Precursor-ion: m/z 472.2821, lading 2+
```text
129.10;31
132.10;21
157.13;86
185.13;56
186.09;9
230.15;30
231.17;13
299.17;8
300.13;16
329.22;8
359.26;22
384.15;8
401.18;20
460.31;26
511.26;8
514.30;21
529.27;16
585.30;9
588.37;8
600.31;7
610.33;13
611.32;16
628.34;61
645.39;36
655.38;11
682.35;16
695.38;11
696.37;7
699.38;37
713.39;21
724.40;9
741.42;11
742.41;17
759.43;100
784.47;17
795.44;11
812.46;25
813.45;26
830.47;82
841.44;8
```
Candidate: LANGQTKVL, probability 99%
Formula: C41H74N12O13; Matched intensity: 73%; Backbone bonds with an ion: 8 of 8; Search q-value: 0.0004; Protein match: Thioredoxin-interacting protein (TXNIP, Q9H3M7); Precursor neutral mass: 942.550 Da; Order not fixed by the main ion series: none
Peaks accounted for: y1 = 132.10, a2 = 157.13, b2 = 185.13, int. AN = 186.09, int. TK = 230.15, y2 = 231.17, b3 = 299.17, int. NGQ = 300.13, int. TKV = 329.22, y3 = 359.26, int. NGQT = 401.18, y4 = 460.31, b6 = 585.30, y5 = 588.37, y6 = 645.39, b7-H2O = 695.38, b7-NH3 = 696.37, b7 = 713.39, y7-H2O = 741.42, y7-NH3 = 742.41, y7 = 759.43, a8 = 784.47, b8-NH3 = 795.44, b8 = 812.46, y8-NH3 = 813.45, y8 = 830.47

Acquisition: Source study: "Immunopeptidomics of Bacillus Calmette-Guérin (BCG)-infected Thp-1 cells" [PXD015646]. Conditions of this sample: organism: Homo sapiens infected with Mycobacterium bovis BCG; strain: THP-1; material: macrophage-like cells (PMA-differentiated); treatment: infection with BCG-GFP; extract: HLA class I-bound peptides (W6/32 immunoprecipitation); fraction: pooled odd HPLC fractions. These are peptides measured without any protease digest. Acquisition instrument: Orbitrap Fusion Lumos.